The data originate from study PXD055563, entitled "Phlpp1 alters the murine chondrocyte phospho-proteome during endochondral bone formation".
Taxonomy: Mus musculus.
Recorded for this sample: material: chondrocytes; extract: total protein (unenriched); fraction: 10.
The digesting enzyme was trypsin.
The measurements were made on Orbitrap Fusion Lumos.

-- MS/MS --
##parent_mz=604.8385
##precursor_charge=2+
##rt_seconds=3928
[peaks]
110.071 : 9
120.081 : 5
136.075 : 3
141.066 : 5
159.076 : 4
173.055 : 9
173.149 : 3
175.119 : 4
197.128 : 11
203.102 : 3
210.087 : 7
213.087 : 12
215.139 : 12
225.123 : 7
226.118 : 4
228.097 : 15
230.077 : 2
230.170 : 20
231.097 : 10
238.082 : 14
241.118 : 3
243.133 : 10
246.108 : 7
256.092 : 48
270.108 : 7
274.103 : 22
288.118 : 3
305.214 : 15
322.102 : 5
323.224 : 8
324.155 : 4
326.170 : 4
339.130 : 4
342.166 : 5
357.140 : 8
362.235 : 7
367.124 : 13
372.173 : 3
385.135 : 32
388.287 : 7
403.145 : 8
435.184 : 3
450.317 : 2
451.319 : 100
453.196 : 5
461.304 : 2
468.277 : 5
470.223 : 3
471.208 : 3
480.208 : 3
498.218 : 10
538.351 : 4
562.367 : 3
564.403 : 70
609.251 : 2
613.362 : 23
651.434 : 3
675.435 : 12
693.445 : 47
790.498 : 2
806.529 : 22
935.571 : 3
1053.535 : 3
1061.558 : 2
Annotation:
159.076	a2
270.108	b3-H2O
288.118	b3
305.214	intact tag
385.135	b4-H2O
403.145	b4
451.319	y1
498.218	b5-H2O
675.435	y3-H2O
693.445	y3
806.529	y4
Sequences that fit: {"[Acetyl]-GSTDILEK[TMTpro]": 0.60, "[Acetyl]-GSTDIELK[TMTpro]": 0.40}
Neutral mass: 1207.662 Da